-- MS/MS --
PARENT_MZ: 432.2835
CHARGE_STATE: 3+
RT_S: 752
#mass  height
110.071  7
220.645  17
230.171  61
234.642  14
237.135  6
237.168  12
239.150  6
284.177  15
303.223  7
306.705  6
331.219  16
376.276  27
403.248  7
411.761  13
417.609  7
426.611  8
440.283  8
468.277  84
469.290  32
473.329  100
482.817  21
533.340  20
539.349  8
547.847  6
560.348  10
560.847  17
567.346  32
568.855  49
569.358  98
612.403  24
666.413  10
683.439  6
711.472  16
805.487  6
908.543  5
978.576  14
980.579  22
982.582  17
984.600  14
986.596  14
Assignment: (tmt)-THVVRPK(tmt)
Certainty: 99%
PTMs: a TMT 6/10/11-plex tag on the N-terminus and a TMT 6/10/11-plex tag on K7; Molecular formula: C53[13C]8H105N15[15N]2O13; Bonds covered: 6 of 6; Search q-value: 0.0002; Observed mass: 1293.829 Da
Explained peaks: 110.071 imm H; 230.171 cleaved tag; 234.642 b2++; 237.135 internal HV; 237.168 y2++; 284.177 b3++; 303.223 a1; 306.705 y3-NH3++; 331.219 b1; 376.276 y1; 403.248 b5-NH3++; 411.761 b5++; 426.611 precursor-NH3+++; 440.283 a2; 468.277 b2; 473.329 y2; 482.817 y6++; 539.349 a3; 567.346 b3; 612.403 y3-NH3; 666.413 b4; 711.472 y4-NH3; 805.487 b5-NH3

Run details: Species of origin: Arabidopsis thaliana. Protein cleavage by trypsin. Fragment spectra were generated by HCD and measured on Orbitrap Fusion Lumos.